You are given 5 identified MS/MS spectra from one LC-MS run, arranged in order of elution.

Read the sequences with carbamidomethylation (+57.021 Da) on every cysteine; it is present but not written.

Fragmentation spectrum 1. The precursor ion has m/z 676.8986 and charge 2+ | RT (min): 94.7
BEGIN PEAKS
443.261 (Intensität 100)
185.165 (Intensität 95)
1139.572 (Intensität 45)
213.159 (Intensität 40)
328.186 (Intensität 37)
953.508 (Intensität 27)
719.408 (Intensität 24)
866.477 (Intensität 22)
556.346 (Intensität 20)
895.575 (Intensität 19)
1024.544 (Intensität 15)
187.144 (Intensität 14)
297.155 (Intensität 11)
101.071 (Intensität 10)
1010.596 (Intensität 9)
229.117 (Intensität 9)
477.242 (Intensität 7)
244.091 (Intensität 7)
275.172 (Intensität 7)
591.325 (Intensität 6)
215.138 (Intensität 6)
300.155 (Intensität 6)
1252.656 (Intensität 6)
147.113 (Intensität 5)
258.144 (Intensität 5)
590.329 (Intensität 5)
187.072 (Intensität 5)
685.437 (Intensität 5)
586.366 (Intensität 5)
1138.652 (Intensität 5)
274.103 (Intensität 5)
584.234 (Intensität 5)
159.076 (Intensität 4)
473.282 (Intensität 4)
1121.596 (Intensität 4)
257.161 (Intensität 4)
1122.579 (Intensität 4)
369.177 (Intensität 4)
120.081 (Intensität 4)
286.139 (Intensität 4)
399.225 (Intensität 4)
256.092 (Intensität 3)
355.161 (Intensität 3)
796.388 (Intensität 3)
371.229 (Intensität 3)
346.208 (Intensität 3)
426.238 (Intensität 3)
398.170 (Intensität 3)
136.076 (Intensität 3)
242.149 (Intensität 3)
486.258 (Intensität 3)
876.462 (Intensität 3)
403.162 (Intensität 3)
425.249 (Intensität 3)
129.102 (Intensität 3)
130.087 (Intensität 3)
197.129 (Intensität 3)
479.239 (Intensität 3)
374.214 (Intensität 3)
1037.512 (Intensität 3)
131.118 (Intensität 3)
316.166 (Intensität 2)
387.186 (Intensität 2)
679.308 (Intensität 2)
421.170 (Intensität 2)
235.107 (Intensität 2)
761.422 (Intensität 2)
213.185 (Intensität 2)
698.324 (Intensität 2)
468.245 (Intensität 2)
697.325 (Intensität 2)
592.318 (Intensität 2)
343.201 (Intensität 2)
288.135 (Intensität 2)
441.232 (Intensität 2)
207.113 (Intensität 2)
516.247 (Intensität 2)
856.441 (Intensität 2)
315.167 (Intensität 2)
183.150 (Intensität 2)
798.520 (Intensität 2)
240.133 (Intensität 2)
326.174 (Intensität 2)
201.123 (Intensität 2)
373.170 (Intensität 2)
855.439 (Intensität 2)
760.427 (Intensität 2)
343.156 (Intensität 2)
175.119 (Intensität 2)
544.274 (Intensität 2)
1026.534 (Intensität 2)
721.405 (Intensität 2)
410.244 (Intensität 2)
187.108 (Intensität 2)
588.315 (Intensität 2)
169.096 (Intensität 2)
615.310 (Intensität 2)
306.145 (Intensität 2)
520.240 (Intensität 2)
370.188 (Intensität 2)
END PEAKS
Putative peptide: TLQDPIVIVGAAR
Chance of being right: 0.90
Close rivals: none in contention
Formula: C60H105N17O18
Precursor mass error: +0.2 ppm
Backbone bonds with an ion: 9 of 12
Interpreted peaks:
y9 895.575
a2 187.144
Imm-Q 101.071
y10 1010.596
b2 215.138
y7 685.437
y6 586.366
y11 1138.652
y5 473.282
b2-H2O 197.129
y4 374.214
b3 343.201
y8 798.520
b3-NH3 326.174
y1 175.119
Likely interfering peptide: VLDASFYLPAQK, charge 2, m/z 676.36; its peaks: y1 147.113, b2 213.159, y2 275.172, b3 328.186, y3 346.208, b4 399.225, y4 443.261, b5 486.258, y5 556.346, y6 719.408, b7 796.388, y7 866.477, y8 953.508, y9 1024.544, y10 1139.572, y11 1252.656

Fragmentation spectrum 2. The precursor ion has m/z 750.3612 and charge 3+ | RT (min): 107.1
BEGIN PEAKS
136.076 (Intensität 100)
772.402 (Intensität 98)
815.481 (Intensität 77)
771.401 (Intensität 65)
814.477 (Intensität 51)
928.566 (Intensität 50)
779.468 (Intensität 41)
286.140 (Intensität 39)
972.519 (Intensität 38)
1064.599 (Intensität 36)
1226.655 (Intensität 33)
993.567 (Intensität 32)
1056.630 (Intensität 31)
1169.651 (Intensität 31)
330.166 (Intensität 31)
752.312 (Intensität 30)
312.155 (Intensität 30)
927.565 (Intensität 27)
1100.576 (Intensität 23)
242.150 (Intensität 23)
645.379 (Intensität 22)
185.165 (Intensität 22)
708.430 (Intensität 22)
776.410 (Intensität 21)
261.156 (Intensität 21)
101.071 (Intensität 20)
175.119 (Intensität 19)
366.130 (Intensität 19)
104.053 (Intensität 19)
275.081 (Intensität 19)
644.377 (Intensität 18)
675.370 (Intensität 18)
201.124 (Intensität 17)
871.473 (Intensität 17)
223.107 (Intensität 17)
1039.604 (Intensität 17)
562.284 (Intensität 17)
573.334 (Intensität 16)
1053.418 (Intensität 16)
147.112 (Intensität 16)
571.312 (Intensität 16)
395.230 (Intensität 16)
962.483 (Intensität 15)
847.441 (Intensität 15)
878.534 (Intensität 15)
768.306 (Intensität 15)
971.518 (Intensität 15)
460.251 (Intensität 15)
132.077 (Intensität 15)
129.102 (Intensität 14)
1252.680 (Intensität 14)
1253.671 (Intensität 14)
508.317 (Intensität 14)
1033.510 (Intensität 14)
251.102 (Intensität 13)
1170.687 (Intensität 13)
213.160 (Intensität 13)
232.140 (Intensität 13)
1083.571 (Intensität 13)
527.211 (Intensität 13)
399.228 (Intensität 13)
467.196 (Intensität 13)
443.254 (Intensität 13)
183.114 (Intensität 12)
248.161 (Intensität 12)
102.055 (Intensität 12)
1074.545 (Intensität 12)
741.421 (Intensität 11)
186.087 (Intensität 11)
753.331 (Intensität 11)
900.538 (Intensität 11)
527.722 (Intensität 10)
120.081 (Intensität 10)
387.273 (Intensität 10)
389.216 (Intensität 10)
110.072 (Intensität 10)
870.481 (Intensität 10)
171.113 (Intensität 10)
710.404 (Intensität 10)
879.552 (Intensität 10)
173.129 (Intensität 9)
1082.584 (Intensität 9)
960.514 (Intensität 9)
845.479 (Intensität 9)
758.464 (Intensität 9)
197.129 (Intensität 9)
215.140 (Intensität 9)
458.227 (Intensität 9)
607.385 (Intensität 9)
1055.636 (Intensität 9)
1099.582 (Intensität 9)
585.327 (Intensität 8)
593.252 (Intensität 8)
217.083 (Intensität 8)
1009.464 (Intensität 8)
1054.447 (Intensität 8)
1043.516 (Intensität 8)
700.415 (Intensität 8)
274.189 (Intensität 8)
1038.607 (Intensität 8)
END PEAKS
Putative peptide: YSDVQLEHMLADAGGM(ox)QLVR
Chance of being right: 0.98
Close rivals: none in contention
Formula: C95H153N27O32S2
Precursor mass error: +0.1 ppm
Backbone bonds with an ion: 11 of 19
Interpreted peaks:
Imm-Y 136.076
y7 776.410
Imm-Q 101.071
y1 175.119
b3 366.130
Imm-M 104.053
a2 223.107
y9 962.483
y8 847.441
y10 1033.510
b2 251.102
Imm-E 102.055
y3 387.273
Imm-H 110.072
b5 593.252
y19^2 1043.516
y2 274.189
Likely interfering peptide: ISELQLGLALAQGGK, charge 2, m/z 749.44; its peaks: y1 147.112, b2 201.124, y3 261.156, b3 330.166, y4 389.216, b4 443.254, y5 460.251, b5 571.312, y6 573.334, y7 644.377, y9 814.477, y10 927.565

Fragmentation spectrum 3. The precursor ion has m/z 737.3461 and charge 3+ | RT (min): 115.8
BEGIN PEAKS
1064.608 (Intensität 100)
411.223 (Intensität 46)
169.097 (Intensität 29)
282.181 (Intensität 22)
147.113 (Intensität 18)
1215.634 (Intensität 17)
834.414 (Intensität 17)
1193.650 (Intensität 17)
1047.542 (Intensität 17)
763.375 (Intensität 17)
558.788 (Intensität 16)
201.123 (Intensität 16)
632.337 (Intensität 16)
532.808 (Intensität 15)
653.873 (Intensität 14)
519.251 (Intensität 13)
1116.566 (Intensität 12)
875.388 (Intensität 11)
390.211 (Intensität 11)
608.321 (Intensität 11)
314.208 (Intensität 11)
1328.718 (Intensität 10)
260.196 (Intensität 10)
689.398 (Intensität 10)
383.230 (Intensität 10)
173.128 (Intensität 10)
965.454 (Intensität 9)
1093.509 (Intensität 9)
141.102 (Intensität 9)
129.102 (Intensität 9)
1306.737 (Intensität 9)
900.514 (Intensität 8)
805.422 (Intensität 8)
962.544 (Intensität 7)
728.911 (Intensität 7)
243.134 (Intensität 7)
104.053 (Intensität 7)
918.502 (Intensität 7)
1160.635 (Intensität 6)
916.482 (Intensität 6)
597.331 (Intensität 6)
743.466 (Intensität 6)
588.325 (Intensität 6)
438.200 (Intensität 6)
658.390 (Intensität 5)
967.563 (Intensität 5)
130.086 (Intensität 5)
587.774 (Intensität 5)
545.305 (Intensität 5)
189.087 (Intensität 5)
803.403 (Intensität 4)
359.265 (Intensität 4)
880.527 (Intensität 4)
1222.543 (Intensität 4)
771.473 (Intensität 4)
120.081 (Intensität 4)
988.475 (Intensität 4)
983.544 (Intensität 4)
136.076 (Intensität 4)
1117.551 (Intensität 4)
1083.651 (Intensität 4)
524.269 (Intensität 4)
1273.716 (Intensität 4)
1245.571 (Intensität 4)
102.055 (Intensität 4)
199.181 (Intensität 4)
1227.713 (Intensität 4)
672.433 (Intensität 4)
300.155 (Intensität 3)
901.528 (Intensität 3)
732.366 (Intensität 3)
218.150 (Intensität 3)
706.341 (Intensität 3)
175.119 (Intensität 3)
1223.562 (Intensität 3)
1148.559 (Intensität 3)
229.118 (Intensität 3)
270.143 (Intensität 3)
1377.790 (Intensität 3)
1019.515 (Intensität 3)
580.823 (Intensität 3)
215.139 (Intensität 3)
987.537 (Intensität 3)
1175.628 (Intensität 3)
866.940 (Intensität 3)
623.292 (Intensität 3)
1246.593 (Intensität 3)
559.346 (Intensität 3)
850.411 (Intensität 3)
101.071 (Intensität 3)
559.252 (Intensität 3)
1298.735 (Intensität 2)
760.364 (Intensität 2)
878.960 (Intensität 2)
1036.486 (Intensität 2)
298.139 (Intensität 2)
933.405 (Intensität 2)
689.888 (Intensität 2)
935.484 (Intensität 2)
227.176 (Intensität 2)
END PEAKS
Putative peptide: M(ox)KDLNAADIEGAMAMIEGSAR
Chance of being right: 0.99
Close rivals: none in contention
Formula: C89H152N26O33S3
Precursor mass error: -0.6 ppm
Backbone bonds with an ion: 12 of 20
Interpreted peaks:
y8 834.414
y7 763.375
y6 632.337
y5 519.251
b8 875.388
y4 390.211
y9 965.454
y11 1093.509
Imm-M 104.053
b8^2 438.200
b11^2 587.774
y12 1222.543
b9 988.475
b12 1245.571
Imm-E 102.055
a7 732.366
y1 175.119
b12^2 623.292
b7 760.364
y10 1036.486
Likely interfering peptide: TVLIM(ox)ELINNVAK, charge 2, m/z 737.42; its peaks: y1 147.113, b2 201.123, y2 218.150, b3 314.208, y5 545.305, y6 658.390, y7 771.473, y8 900.514, y9 1047.542, y10 1160.635, y11 1273.716

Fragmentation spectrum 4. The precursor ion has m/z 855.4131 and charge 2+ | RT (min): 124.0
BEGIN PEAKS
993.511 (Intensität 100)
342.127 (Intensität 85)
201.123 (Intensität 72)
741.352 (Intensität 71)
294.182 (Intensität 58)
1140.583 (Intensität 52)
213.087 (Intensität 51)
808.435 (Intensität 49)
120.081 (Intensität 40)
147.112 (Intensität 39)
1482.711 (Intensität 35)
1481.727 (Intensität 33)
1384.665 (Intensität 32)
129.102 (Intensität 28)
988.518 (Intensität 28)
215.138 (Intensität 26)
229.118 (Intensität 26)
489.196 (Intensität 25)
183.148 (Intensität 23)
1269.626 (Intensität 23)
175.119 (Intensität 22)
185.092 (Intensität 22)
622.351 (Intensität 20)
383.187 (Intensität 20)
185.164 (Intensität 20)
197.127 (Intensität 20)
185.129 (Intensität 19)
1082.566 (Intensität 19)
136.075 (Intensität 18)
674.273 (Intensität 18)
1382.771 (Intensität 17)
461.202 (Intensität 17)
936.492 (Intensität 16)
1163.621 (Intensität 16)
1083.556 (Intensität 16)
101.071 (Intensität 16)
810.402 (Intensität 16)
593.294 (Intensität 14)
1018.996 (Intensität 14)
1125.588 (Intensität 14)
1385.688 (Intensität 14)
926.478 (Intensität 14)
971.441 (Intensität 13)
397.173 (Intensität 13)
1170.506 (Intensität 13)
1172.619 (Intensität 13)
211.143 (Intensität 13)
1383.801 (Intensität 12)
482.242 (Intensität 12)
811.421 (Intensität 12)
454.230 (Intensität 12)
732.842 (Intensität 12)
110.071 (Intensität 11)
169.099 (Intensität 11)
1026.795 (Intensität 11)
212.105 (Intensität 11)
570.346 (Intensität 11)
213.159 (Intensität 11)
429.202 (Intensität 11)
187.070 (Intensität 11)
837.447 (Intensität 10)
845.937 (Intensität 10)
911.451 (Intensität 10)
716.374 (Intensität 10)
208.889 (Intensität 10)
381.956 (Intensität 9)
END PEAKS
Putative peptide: DLPDEFGQWNTIFK
Chance of being right: 0.99
Close rivals: none in contention
Formula: C80H112N18O24
Precursor mass error: +1.1 ppm
Backbone bonds with an ion: 10 of 13
Protein: Insertion sequence related protein (pRL70106, Q1M9S2)
Interpreted peaks:
y8 993.511
internal PDE 342.127
a2 201.123
y12^2 741.352
y2 294.182
y9 1140.583
internal PD 213.087
y6 808.435
Imm-F 120.081
y1 147.112
y11 1384.665
y1-H2O 129.102
internal TI 215.138
b2 229.118
internal PDEF 489.196
internal LP-CO 183.148
y10 1269.626
internal PD-CO 185.092
y5 622.351
internal TI-H2O 197.127
internal PDEFGQ 674.273
y7 936.492
Imm-Q 101.071
internal LP 211.143
y12-NH3^2 732.842

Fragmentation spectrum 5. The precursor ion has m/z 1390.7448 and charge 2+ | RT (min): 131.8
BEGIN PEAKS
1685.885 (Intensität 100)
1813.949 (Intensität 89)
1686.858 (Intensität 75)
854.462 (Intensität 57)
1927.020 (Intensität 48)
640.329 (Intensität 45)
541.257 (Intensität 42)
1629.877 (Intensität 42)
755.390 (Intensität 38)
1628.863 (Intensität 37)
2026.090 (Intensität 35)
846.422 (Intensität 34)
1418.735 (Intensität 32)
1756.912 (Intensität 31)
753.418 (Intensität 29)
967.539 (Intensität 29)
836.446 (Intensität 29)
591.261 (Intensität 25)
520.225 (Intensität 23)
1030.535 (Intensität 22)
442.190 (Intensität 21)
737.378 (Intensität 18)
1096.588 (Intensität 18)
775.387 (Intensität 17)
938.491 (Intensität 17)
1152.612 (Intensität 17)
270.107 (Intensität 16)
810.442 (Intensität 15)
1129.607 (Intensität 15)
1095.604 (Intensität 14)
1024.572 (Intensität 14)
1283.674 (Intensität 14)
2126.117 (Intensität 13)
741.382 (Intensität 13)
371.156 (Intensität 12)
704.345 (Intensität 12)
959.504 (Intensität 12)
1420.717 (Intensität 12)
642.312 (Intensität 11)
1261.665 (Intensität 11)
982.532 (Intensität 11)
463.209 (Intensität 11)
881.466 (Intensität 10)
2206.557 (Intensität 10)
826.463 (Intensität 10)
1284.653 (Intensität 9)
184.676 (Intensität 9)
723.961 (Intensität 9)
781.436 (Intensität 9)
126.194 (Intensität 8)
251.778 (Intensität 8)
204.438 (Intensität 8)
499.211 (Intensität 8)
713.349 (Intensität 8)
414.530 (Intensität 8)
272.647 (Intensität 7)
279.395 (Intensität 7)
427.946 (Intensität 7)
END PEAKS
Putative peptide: ITPGDTAVVLGAGPIGTMVAIAALAGGCAR
Chance of being right: 0.99
Close rivals: none in contention
Formula: C120H206N34O37S2
Precursor mass error: +0.9 ppm
Backbone bonds with an ion: 17 of 29
Interpreted peaks:
y18 1685.885
y20 1813.949
b9 854.462
y21 1927.020
internal PGDTAV 541.257
y17 isotope 1629.877
b8 755.390
y17 1628.863
y22 2026.090
y9 846.422
y15 1418.735
y19 1756.912
b10 967.539
b9-H2O 836.446
y6 591.261
y5 520.225
y11 1030.535
internal PGDTA 442.190
b8-H2O 737.378
y8 775.387
b13 1152.612
internal PGD 270.107
y12 1129.607
b12 1095.604
b11 1024.572
y28^2 1283.674
internal TPGD 371.156
y7 704.345
y10 959.504
y4 463.209
a9 826.463

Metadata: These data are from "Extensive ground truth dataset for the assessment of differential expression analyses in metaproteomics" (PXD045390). Enzyme: trypsin. The instrument was Orbitrap Exploris 480, and the fragmentation method was HCD.